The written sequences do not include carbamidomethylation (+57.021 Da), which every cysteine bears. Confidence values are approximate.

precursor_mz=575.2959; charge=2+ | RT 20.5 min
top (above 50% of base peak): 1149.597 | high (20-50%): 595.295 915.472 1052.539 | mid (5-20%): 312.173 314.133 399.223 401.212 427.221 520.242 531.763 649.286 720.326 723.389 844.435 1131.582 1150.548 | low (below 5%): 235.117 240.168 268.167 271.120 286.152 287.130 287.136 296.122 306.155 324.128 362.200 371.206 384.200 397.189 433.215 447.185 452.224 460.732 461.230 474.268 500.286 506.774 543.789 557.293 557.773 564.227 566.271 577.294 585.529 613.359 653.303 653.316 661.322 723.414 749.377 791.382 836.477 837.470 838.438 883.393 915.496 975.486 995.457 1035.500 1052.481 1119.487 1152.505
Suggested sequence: PHAACLVPER
Estimated confidence: very strong, 99%
Modifications: only the fixed ones | Elemental formula: C49H80N16O14S | Theoretical neutral mass: 1148.5761 Da | Matched intensity: 21% | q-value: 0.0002 | Protein: Pyridoxine 5'-phosphate synthase (pdxJ, B8H623) | Measured neutral mass: 1148.577 Da | Residues whose order the peaks leave open: A4-C5, P8-E9
Peak annotations: b2 235.117; y2-H2O 286.152; y2-NH3 287.136; b3 306.155; y3 401.212; y4 500.286; y5 613.359; b7 749.377; y7 844.435; y8 915.472; b9 975.486; y9-NH3 1035.500; y9 1052.539

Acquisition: Taxonomy: Caulobacter vibrioides NA1000. Conditions of this sample: strain: NA1000; material: whole cells. Proteins were proteolysed with trypsin. Mass spectrometer used: timsTOF Pro.